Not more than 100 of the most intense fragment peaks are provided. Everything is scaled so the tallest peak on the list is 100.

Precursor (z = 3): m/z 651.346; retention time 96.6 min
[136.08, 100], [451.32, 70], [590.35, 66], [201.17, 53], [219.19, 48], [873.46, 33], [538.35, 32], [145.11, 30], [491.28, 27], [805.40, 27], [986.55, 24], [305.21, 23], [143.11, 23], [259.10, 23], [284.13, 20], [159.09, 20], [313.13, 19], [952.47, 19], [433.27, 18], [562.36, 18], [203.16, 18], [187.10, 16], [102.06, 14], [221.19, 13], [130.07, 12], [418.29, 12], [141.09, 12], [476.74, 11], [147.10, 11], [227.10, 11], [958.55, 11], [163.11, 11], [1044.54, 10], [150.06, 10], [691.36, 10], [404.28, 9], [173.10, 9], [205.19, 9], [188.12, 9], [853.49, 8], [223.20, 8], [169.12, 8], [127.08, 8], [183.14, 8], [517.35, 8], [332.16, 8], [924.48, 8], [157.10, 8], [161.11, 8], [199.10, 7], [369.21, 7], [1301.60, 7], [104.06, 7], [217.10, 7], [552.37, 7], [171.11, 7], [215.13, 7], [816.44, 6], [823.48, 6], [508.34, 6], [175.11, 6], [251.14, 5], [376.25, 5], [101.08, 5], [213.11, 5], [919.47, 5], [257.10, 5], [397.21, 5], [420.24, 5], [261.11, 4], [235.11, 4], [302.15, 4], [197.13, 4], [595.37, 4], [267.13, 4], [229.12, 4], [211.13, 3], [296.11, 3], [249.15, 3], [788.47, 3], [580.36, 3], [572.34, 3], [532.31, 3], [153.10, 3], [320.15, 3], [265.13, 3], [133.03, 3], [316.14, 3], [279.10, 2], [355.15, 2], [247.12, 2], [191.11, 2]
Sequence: (+304.21)-QEENFFSDLSK(+304.21), near certain
Chemical formula: C73[13C]14H134N20[15N]2O28
Calculated monoisotopic mass: 1951.0148 Da
Explained intensity: 19%
Bonds covered: 8 of 10
Neutral mass: 1951.016 Da
Fragment ions: 451.32 y1; 538.35 y2; 805.40 b4; 305.21 whole tag; 952.47 b5; 433.27 b1; 691.36 b3; 853.49 y5; 924.48 a5; 1301.60 b8

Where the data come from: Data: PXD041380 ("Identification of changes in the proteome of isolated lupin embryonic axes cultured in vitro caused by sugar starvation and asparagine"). Species in the dataset: Lupinus albus and Lupinus mutabilis. Recorded for this sample: material: embryonic axes; time: 96 h in vitro culture; medium: Heller medium. Proteolysis was carried out with trypsin. The instrument used was Q Exactive.